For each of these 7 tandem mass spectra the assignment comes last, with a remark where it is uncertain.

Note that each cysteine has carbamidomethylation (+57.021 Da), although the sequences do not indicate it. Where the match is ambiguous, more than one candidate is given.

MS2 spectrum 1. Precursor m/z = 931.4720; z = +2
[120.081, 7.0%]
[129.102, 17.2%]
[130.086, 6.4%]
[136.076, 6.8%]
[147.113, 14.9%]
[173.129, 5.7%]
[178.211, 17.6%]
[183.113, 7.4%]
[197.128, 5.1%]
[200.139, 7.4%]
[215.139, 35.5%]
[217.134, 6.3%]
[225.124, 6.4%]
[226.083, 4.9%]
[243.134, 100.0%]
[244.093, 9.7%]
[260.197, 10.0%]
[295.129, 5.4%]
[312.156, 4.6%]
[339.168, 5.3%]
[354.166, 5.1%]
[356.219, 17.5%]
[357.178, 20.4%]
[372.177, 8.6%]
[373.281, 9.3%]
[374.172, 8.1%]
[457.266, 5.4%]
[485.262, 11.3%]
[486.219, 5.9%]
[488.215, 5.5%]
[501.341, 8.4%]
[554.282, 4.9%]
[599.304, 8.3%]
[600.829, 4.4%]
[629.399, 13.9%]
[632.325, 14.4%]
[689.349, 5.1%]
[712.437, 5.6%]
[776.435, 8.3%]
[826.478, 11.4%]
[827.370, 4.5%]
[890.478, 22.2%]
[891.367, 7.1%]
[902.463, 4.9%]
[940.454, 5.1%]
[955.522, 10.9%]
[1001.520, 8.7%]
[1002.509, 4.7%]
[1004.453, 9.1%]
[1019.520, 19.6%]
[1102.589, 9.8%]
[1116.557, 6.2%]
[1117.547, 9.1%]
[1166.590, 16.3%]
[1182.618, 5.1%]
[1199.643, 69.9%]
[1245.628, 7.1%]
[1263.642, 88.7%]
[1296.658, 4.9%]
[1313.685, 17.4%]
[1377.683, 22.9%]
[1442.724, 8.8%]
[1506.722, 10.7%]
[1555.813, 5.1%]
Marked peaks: 147.113 y1 | 260.197 y2 | 373.281 y3 | 501.341 y4 | 629.399 y6 | 776.435 y7 | 890.478 y8 | 1019.520 y9 | 1166.590 y10 | 1263.642 y11 | 632.325 y11++ | 1377.683 y12 | 689.349 y12++ | 1506.722 y13 | 243.134 b2 | 356.219 b3 | 485.262 b4 | 599.304 b5 | 129.102 y1-H2O | 130.086 y1-NH3 | 712.437 y7-CH4SO | 826.478 y8-CH4SO | 955.522 y9-CH4SO | 1102.589 y10-CH4SO | 1199.643 y11-CH4SO | 1245.628 y11-H2O | 1313.685 y12-CH4SO | 1442.724 y13-CH4SO | 1555.813 y14-CH4SO | 225.124 b2-H2O | 215.139 a2 | 457.266 a4 | 226.083 internal-EN-H2O | 244.093 internal-EN | 339.168 internal-LEN-H2O | 354.166 internal-ELE-H2O | 357.178 internal-LEN | 372.177 internal-ELE | 374.172 internal-PFE | 486.219 internal-ELEN | 488.215 internal-ENPF | 120.081 F immonium
Interpretation: IELENPFENM[+15.9949]GAQLLK (prob. 0.99)
Mass error: +0.2 ppm

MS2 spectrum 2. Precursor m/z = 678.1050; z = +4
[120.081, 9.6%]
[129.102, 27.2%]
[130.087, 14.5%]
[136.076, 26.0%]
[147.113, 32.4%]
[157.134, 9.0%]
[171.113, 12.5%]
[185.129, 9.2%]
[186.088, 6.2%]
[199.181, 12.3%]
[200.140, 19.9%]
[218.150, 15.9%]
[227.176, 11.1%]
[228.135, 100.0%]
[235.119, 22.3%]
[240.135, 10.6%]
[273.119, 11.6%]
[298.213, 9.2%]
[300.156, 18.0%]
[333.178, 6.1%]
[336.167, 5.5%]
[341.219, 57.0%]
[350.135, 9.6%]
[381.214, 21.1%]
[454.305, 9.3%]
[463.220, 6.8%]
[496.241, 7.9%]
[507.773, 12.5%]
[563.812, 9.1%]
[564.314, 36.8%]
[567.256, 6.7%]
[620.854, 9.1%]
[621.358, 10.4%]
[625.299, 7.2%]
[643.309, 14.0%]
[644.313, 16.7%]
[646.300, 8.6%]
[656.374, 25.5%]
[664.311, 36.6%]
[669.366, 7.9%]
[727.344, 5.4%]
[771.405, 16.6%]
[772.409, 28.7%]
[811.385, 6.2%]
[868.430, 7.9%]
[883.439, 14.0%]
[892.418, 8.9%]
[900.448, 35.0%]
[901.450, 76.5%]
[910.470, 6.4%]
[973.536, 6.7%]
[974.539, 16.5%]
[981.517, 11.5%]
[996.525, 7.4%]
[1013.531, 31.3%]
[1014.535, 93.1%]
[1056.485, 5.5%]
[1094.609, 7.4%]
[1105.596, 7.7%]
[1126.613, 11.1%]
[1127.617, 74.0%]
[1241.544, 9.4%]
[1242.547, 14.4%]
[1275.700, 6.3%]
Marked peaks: no assignments
Interpretation: not identified

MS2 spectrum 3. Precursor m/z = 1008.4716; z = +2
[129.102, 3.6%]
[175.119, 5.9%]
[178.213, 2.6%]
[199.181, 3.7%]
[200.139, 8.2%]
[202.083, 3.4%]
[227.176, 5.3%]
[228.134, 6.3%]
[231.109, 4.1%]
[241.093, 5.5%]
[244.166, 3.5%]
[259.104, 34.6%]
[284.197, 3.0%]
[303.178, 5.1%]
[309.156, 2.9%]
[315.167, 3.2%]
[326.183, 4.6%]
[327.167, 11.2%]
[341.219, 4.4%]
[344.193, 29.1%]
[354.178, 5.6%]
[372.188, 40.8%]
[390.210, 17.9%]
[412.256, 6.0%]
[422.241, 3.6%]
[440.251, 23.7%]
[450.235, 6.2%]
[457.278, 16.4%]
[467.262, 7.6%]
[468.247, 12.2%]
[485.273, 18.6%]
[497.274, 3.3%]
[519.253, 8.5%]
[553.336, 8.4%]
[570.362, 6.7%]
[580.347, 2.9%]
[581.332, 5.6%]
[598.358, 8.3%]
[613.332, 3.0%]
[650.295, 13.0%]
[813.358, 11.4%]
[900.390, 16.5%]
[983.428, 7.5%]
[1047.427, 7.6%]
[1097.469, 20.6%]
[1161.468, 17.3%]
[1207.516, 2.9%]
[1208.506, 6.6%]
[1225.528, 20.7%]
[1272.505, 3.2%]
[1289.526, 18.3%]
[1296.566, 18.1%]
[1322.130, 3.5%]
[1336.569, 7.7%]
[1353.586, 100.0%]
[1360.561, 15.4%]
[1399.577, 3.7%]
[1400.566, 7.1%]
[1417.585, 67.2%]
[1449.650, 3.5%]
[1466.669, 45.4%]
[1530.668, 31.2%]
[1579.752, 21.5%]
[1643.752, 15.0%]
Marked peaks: 175.119 y1 | 303.178 y3 | 390.210 y4 | 519.253 y5 | 650.295 y6 | 813.358 y7 | 900.390 y8 | 1047.427 y9 | 1161.468 y10 | 1289.526 y11 | 1360.561 y12 | 1417.585 y13 | 1530.668 y14 | 1643.752 y15 | 259.104 b3 | 372.188 b4 | 485.273 b5 | 598.358 b6 | 983.428 y9-CH4SO | 1097.469 y10-CH4SO | 1225.528 y11-CH4SO | 1272.505 y11-NH3 | 1296.566 y12-CH4SO | 1353.586 y13-CH4SO | 1399.577 y13-H2O | 1400.566 y13-NH3 | 1466.669 y14-CH4SO | 1579.752 y15-CH4SO | 241.093 b3-H2O | 354.178 b4-H2O | 467.262 b5-H2O | 468.247 b5-NH3 | 580.347 b6-H2O | 581.332 b6-NH3 | 231.109 a3 | 344.193 a4 | 457.278 a5 | 570.362 a6 | 199.181 internal-IL-CO | 200.139 internal-NI-CO | 202.083 internal-SN | 227.176 internal-IL | 228.134 internal-NI | 284.197 internal-LLG | 315.167 internal-SNI | 341.219 internal-NIL
Interpretation: GSNILLGAQNM[+15.9949]SYMESGAR with an M+1 precursor (prob. 0.99)

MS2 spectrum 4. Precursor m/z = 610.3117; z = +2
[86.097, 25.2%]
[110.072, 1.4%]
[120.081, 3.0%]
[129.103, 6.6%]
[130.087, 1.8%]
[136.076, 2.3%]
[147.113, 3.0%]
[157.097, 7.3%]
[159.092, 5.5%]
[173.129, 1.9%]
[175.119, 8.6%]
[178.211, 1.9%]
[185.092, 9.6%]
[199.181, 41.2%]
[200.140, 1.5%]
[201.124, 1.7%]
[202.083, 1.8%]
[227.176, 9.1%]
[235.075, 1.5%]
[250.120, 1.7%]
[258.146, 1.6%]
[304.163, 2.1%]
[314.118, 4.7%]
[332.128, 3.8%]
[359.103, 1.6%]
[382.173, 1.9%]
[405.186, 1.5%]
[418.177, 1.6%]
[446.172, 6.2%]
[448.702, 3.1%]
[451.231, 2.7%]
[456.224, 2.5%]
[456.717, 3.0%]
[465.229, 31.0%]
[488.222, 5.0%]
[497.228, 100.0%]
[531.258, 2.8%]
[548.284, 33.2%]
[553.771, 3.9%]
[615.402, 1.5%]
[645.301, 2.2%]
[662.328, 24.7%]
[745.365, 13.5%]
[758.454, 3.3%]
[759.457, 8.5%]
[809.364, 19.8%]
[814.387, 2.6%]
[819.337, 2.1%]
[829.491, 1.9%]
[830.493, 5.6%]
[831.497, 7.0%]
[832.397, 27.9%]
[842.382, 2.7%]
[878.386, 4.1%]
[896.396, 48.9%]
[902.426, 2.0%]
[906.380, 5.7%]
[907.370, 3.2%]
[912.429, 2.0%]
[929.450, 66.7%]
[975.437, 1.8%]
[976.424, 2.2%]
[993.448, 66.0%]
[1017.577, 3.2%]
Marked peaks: 175.119 y1 | 304.163 y2 | 451.231 y3 | 548.284 y4 | 662.328 y5 | 809.364 y6 | 405.186 y6++ | 896.396 y7 | 448.702 y7++ | 993.448 y8 | 497.228 y8++ | 553.771 y9++ | 227.176 b2 | 531.258 y4-NH3 | 645.301 y5-NH3 | 745.365 y6-CH4SO | 832.397 y7-CH4SO | 878.386 y7-H2O | 929.450 y8-CH4SO | 975.437 y8-H2O | 976.424 y8-NH3 | 465.229 y8-CH4SO++ | 488.222 y8-H2O++ | 199.181 a2 | 157.097 internal-PS-CO | 185.092 internal-PS | 235.075 internal-SM[+15.9949] | 314.118 internal-PSM[+15.9949]-H2O | 332.128 internal-PSM[+15.9949] | 446.172 internal-PSM[+15.9949]N | 86.097 L/I immonium | 120.081 F immonium
Interpretation: LLPSM[+15.9949]NPFER (prob. 0.99)
Mass error: +1.8 ppm

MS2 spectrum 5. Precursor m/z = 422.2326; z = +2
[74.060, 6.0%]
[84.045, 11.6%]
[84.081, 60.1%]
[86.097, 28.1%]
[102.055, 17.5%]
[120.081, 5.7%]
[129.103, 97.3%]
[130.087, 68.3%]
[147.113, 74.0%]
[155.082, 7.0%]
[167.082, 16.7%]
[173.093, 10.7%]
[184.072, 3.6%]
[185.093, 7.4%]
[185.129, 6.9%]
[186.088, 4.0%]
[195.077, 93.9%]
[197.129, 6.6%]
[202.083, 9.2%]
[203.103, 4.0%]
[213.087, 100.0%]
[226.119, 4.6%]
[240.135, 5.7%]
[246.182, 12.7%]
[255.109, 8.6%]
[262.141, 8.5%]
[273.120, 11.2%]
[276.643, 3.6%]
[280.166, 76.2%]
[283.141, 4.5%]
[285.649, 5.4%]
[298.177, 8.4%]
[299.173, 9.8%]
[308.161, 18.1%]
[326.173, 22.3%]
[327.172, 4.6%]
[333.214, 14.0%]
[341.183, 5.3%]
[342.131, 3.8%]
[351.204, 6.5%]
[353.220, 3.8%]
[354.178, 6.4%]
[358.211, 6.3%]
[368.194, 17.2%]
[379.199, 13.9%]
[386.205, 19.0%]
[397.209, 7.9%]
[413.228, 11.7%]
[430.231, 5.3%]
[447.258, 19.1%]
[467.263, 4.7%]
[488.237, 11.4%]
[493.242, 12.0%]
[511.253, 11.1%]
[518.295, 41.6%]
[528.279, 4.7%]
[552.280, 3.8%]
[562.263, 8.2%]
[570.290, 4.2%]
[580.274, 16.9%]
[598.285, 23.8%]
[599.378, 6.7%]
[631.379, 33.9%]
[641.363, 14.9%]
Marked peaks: 147.113 y1 | 518.295 y4 | 631.379 y5 | 213.087 b2 | 326.173 b3 | 129.103 y1-H2O | 130.087 y1-NH3 | 195.077 b2-H2O | 308.161 b3-H2O | 185.093 a2 | 298.177 a3 | 413.228 precursor-H2O++ | 84.045 E-H2O immonium | 84.081 K-NH3 immonium | 86.097 L/I immonium | 102.055 E immonium | 327.172 b3 M+1
Interpretation: PN[+0.9840]LKENK (prob. 0.95)
Mass error: +1.0 ppm

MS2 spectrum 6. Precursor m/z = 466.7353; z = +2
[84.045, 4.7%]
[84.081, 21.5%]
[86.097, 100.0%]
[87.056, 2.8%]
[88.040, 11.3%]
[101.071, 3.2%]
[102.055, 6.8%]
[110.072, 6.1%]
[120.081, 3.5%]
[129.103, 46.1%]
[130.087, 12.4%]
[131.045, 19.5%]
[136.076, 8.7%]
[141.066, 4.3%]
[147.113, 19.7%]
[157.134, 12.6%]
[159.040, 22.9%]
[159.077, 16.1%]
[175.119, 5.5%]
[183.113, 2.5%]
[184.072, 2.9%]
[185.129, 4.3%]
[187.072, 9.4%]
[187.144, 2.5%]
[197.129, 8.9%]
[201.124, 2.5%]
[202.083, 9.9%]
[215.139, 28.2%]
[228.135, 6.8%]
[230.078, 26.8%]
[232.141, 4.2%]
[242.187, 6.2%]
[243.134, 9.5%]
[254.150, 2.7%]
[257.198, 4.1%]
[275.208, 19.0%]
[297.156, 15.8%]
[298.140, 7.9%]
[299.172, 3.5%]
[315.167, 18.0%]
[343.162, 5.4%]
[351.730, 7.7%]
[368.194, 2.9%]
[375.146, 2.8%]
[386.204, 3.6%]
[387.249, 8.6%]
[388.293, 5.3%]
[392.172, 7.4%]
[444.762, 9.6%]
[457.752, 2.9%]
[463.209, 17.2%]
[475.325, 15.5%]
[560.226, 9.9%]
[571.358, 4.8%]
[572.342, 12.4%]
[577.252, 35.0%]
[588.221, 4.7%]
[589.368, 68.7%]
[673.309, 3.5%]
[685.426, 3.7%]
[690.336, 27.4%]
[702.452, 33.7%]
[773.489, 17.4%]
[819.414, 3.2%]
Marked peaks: 175.119 y1 | 232.141 y2 | 392.172 y3 | 463.209 y4 | 577.252 y5 | 690.336 y6 | 243.134 b2 | 375.146 y3-NH3 | 560.226 y5-NH3 | 673.309 y6-NH3 | 102.055 a1 | 215.139 a2 | 299.172 internal-LNA | 84.045 E-H2O immonium | 86.097 L/I immonium | 87.056 N immonium
Interpretation: ELLNACGR (prob. 0.99)
Mass error: +1.6 ppm

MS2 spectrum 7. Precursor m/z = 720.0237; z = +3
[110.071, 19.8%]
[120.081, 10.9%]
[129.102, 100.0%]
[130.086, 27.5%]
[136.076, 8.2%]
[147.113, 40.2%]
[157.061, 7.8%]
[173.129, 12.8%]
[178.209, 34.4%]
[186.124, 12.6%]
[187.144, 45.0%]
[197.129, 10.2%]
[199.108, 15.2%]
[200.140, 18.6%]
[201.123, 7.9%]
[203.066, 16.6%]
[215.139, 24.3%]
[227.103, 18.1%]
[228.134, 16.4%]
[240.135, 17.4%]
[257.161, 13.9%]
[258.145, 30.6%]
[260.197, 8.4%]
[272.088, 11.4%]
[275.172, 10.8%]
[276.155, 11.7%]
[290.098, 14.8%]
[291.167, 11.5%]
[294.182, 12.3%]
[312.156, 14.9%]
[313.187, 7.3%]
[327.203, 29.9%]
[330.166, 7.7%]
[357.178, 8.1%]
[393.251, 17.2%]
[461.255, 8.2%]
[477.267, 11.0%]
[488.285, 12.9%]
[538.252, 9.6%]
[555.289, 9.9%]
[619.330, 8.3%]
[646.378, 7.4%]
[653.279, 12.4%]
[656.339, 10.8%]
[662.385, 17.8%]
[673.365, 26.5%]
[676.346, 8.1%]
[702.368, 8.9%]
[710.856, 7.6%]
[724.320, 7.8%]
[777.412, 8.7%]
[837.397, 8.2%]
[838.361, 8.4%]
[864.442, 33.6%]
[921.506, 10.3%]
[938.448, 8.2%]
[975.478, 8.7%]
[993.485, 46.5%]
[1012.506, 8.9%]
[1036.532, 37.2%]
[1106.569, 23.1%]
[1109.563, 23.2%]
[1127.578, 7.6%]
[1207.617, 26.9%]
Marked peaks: no assignments
Interpretation: none found

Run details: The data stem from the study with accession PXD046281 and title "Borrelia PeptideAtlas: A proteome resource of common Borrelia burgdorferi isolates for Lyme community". The biological material was derived from Borreliella burgdorferi. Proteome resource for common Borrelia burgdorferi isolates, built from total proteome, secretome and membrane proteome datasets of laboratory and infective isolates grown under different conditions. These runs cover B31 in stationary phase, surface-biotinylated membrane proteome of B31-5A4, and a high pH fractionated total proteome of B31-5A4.